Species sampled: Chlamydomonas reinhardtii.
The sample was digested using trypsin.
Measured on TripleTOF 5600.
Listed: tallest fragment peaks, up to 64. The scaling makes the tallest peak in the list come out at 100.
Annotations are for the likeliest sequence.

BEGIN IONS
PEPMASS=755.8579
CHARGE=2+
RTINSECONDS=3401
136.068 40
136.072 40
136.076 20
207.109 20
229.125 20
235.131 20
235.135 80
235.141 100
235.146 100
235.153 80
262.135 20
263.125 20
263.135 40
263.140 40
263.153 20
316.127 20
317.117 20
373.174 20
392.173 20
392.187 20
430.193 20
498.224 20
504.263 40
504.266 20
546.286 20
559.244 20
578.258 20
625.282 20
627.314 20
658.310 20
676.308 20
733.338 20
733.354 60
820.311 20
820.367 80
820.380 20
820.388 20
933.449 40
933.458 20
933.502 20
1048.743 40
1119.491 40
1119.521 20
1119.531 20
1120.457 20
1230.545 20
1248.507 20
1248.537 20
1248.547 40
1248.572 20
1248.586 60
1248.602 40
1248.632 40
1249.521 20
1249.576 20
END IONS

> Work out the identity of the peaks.
imm(Y)	136.076
a2	235.146
y2	262.135
b2	263.140
y3-H2O	373.174
b3	392.187
y4	504.266
y6-H2O	658.310
y6	676.308
y7	733.338
y8	820.367
y9	933.449
y11	1119.521
y12-H2O	1230.545
y12	1248.547
b12	1249.576

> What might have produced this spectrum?
YVEADLSGGDLEDK
Chance of being right: 0.99
Could also be: none found

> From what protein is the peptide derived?
Large ribosomal subunit protein uL18 C-terminal eukaryotes domain-containing protein (CHLRE_14g621450v5, A8HP55), residues 226 to 239.